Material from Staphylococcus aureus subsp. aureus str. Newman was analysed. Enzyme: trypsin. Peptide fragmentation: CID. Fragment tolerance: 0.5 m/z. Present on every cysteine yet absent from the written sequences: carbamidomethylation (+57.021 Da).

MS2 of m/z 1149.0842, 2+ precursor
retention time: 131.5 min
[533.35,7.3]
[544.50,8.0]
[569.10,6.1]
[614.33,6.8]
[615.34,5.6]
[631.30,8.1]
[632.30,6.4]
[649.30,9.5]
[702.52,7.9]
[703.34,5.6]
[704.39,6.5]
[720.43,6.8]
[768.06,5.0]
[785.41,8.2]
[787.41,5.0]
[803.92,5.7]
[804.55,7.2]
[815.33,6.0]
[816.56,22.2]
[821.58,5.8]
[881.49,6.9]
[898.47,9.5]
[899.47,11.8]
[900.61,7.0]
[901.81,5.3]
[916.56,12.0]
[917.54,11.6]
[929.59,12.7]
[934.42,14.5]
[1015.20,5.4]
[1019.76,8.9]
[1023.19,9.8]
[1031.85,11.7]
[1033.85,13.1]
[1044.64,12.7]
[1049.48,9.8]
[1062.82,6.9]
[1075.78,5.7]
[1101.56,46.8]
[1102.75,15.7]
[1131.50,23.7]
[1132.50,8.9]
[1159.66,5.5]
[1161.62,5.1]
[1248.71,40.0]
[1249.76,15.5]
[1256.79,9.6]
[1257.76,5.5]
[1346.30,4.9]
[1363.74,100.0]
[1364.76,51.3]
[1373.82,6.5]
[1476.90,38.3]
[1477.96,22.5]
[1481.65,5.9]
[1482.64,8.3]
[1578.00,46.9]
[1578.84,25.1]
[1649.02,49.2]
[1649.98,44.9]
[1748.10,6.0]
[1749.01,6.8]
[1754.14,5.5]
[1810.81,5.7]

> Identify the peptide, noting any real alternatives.
SFSNNVATLDFGDINSAYIIK[+8.0142]
Match probability: 0.99

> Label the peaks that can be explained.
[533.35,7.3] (b5-NH3)
[544.50,8.0] (y4)
[569.10,6.1] (?)
[614.33,6.8] (?)
[615.34,5.6] (?)
[631.30,8.1] (b6-H2O)
[632.30,6.4] (?)
[649.30,9.5] (b6)
[702.52,7.9] (y6)
[703.34,5.6] (?)
[704.39,6.5] (?)
[720.43,6.8] (b7)
[768.06,5.0] (?)
[785.41,8.2] (?)
[787.41,5.0] (?)
[803.92,5.7] (?)
[804.55,7.2] (?)
[815.33,6.0] (?)
[816.56,22.2] (y7)
[821.58,5.8] (b8)
[881.49,6.9] (?)
[898.47,9.5] (?)
[899.47,11.8] (?)
[900.61,7.0] (?)
[901.81,5.3] (?)
[916.56,12.0] (b9-H2O)
[917.54,11.6] (?)
[929.59,12.7] (y8)
[934.42,14.5] (b9)
[1015.20,5.4] (?)
[1019.76,8.9] (?)
[1023.19,9.8] (y19-H2O^2)
[1031.85,11.7] (?)
[1033.85,13.1] (?)
[1044.64,12.7] (y9)
[1049.48,9.8] (b10)
[1062.82,6.9] (?)
[1075.78,5.7] (?)
[1101.56,46.8] (y10)
[1102.75,15.7] (y10+i)
[1131.50,23.7] (?)
[1132.50,8.9] (?)
[1159.66,5.5] (?)
[1161.62,5.1] (?)
[1248.71,40.0] (y11)
[1249.76,15.5] (y11+i)
[1256.79,9.6] (?)
[1257.76,5.5] (?)
[1346.30,4.9] (?)
[1363.74,100.0] (y12)
[1364.76,51.3] (y12+i)
[1373.82,6.5] (?)
[1476.90,38.3] (y13)
[1477.96,22.5] (y13+i)
[1481.65,5.9] (b14)
[1482.64,8.3] (?)
[1578.00,46.9] (y14)
[1578.84,25.1] (y14+i)
[1649.02,49.2] (y15)
[1649.98,44.9] (y15+i)
[1748.10,6.0] (y16)
[1749.01,6.8] (y16+i)
[1754.14,5.5] (?)
[1810.81,5.7] (?)